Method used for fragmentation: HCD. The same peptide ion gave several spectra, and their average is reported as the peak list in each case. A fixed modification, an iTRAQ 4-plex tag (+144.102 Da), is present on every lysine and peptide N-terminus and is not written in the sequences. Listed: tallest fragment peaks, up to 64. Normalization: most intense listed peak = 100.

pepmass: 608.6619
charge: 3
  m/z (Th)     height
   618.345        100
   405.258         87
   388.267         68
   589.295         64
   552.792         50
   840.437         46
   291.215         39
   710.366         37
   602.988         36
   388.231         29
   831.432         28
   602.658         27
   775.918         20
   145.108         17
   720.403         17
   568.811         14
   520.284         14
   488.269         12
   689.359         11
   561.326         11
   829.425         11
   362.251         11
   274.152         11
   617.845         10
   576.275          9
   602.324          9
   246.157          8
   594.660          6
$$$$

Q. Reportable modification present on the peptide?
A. No, none.

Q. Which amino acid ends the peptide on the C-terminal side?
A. K, lysine.

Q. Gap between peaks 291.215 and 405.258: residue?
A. A difference of 114.043 is observed; it matches asparagine (N), residue mass 114.043.

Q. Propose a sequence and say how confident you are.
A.
* EISDNKEISDNK - secure

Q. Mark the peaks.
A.
m/z 618.35: y8++
m/z 405.26: y2
m/z 589.30: b4
m/z 552.79: b7++
m/z 291.22: y1
m/z 710.37: b10++
m/z 602.99: p-NH3+++
m/z 388.23: y2-NH3
m/z 831.43: y6-H2O
m/z 602.66: p-H2O+++
m/z 775.92: y11++
m/z 145.11: tag ion
m/z 720.40: y5
m/z 520.28: y3
m/z 488.27: b6++
m/z 561.33: y7++
m/z 274.15: b1
m/z 246.16: a1

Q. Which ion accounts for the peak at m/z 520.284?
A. m/z 520.284 = y3; the last 3 residues (DNK), charge 1+.

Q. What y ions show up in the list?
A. y1, y2, y3, y5, y7, y8 and y11.

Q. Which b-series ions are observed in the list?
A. b1, b4, b6, b7 and b10.